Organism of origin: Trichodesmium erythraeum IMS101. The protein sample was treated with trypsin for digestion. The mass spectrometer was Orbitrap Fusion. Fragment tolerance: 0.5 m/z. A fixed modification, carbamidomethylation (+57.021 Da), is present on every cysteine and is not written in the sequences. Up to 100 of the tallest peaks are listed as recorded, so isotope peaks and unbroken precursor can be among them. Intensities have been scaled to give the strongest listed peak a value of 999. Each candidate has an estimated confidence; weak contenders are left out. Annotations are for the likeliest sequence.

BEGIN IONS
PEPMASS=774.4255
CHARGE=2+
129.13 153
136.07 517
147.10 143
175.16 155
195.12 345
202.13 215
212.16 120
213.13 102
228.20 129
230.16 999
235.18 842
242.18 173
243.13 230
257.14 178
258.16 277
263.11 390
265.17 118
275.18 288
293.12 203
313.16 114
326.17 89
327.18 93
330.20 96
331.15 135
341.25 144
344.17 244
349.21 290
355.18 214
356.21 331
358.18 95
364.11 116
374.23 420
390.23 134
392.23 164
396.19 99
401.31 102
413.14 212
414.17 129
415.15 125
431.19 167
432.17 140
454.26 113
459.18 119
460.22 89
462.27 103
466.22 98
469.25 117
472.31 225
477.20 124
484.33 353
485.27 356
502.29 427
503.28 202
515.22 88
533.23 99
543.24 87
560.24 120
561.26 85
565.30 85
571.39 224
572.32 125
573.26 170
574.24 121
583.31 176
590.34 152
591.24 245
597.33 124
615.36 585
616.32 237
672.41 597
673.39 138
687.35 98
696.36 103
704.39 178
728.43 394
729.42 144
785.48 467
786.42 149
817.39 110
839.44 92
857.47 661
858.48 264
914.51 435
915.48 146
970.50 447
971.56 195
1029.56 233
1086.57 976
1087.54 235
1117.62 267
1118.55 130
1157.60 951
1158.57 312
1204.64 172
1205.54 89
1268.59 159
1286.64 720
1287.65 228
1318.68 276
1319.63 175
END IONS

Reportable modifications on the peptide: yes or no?
The answer is no.

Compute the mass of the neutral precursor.
1546.836 Da, where the mass equals 2 times (m/z − 1.00728).

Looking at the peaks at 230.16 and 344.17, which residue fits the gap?
The two peaks differ by 114.01; this matches asparagine (N), residue mass 114.04.

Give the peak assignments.
m/z 147.10: y1
m/z 275.18: y2
m/z 374.23: y3
m/z 502.29: y4
m/z 615.36: y5
m/z 728.43: y6
m/z 857.47: y7
m/z 970.50: y8
m/z 1117.62: y9
m/z 1204.64: y10
m/z 1318.68: y11
m/z 230.16: b2
m/z 344.17: b3
m/z 431.19: b4
m/z 257.14: y2-H2O
m/z 258.16: y2-NH3
m/z 356.21: y3-H2O
m/z 484.33: y4-H2O
m/z 597.33: y5-H2O
m/z 839.44: y7-H2O
m/z 212.16: b2-H2O
m/z 326.17: b3-H2O
m/z 327.18: b3-NH3
m/z 413.14: b4-H2O
m/z 560.24: b5-H2O
m/z 1157.60: b10-NH3
m/z 202.13: a2
m/z 616.32: y5 iso1
m/z 729.42: y6 iso1
m/z 858.48: y7 iso1
m/z 971.56: y8 iso1
m/z 1118.55: y9 iso1
m/z 1158.57: b10-NH3 iso1
m/z 1205.54: y10 iso1
m/z 1319.63: y11 iso1

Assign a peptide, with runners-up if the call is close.
TQNSFIEILQVQK (near certain, 99%)

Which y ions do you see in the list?
y1, y2, y3, y4, y5, y6, y7, y8, y9, y10 and y11.

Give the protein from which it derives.
Sulfotransferase (Tery_1481, Q115Q4), residues 18 to 30.